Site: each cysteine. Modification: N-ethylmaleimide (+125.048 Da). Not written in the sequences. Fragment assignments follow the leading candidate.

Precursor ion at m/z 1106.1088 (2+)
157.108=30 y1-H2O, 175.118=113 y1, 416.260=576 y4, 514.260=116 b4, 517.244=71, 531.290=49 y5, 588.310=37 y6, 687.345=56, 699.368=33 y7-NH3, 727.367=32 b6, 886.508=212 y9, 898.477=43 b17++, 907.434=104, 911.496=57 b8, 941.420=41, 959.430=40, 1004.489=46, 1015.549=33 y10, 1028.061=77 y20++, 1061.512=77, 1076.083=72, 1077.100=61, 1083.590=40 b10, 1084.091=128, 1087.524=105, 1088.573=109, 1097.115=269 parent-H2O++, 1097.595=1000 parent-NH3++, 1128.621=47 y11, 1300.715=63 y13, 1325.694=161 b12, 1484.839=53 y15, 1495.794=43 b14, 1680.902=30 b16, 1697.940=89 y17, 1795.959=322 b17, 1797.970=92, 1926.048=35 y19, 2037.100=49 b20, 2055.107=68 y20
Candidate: REVENVAITALEGLKGDLAGR
Confidence: secure
Also possible: n/a
Modified residues: none | Explained intensity: 79% | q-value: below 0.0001 | Observed mass: 2210.203 Da | Order not shown by the fragments: V3-E4, N5-V6, A7-I8, T9-A10, G13-L14, L18-G20

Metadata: Organism: Rattus norvegicus. The sample: material: cardiac mitochondria; treatment: ex vivo ischemia-reperfusion; medium: hyperglycemic Krebs-Henseleit buffer. For digestion, trypsin was used. Recorded on Q Exactive HF.